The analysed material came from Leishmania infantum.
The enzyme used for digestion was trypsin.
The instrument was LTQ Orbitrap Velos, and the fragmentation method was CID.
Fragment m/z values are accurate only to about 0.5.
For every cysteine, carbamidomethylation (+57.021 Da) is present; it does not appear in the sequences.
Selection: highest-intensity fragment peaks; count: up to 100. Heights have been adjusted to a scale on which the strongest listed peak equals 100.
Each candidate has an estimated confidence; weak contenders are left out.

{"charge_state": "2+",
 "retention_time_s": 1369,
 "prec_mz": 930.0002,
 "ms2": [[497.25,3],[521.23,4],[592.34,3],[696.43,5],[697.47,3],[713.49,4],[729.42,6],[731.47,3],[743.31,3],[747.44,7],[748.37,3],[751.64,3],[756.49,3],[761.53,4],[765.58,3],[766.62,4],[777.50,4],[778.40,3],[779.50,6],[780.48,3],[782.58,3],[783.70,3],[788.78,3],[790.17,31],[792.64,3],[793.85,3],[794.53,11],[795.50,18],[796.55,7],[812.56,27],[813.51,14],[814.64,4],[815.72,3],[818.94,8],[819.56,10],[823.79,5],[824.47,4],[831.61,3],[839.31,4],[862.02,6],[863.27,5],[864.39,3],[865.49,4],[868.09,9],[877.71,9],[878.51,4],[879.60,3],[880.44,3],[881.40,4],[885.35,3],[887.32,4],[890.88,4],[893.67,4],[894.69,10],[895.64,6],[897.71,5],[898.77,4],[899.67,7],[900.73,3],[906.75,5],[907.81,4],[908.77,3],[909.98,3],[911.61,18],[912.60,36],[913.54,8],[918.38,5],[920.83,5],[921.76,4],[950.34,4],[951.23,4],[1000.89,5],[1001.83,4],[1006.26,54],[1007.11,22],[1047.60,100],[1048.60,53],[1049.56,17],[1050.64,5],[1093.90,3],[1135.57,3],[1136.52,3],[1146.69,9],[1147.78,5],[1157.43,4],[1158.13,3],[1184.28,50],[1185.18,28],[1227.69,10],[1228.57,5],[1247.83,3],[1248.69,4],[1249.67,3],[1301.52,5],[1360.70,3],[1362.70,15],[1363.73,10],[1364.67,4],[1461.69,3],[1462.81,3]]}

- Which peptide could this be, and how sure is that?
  {"IVANVDTVPASSLATTSGR": "confident"}

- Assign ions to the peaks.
  497.25	b5
521.23	y5
592.34	y6
696.43	b7-NH3
697.47	b7-NH3 M+1
713.49	b7
794.53	b8-H2O
795.50	b8-NH3
796.55	b8-NH3 M+1
812.56	b8
813.51	b8 M+1
1047.60	y11
1048.60	y11 M+1
1146.69	y12
1147.78	y12 M+1
1247.83	y13
1362.70	y14
1363.73	y14 M+1

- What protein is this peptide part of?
  Hypothetical_protein_-_conserved (LINF_170005000, A0A6L0X6U2), residues 506 to 524.